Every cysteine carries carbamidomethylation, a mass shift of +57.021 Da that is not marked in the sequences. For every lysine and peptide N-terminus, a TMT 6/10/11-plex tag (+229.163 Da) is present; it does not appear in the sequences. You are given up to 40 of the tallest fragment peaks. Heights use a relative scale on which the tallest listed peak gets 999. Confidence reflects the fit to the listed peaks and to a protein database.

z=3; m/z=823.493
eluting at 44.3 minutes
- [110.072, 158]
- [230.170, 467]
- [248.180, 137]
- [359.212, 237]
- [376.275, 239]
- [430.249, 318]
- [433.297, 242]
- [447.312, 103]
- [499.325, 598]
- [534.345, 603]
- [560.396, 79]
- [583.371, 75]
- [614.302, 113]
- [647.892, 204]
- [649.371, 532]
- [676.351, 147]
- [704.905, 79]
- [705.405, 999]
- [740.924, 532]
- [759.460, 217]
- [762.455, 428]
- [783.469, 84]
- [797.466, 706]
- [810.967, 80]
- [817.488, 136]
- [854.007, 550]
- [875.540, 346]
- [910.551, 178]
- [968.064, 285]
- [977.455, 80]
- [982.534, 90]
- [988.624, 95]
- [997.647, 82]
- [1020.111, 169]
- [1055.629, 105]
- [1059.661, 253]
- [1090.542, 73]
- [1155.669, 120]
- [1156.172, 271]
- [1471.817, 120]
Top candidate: EAPLKPAEDAILIDTGK (secure, 99%)
Mods: only the fixed ones | Elemental formula: C103[13C]12H193N22[15N]3O33 | Monoisotopic mass: 2467.4506 Da | Backbone bonds with an ion: 13 of 16
Peaks accounted for: 705.405 -> b9(2+), 797.466 -> b11(2+), 534.345 -> y3, 499.325 -> b5(2+), 854.007 -> b12(2+), 649.371 -> y4, 740.924 -> b10(2+), 230.170 -> intact tag, 762.455 -> y5, 875.540 -> y6, 430.249 -> b2, 968.064 -> b14(2+), 1059.661 -> y8, 433.297 -> y2, 376.275 -> y1, 359.212 -> b1, 647.892 -> b8(2+), 910.551 -> b13(2+), 1020.111 -> y15(2+), 817.488 -> parent-H2O(3+), 1471.817 -> y12, 1055.629 -> y16(2+), 988.624 -> y7, 997.647 -> b5, 583.371 -> b7(2+)

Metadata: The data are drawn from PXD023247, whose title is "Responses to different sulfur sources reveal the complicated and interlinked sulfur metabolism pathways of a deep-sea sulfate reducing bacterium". Biological source: Oceanidesulfovibrio marinus. Cells lysed by sonication in 8 M urea; reduced, alkylated, trypsin digested; TMT labelled, pooled; high-pH reverse-phase fractionation; nanoLC-MS/MS on Q Exactive Plus, NSI positive mode, data-dependent acquisition. The sample: run type: fraction series; strain: CS1; material: cells. Enzymatic digestion was performed using trypsin. The instrument in this experiment was Q Exactive Plus; ions were fragmented by HCD.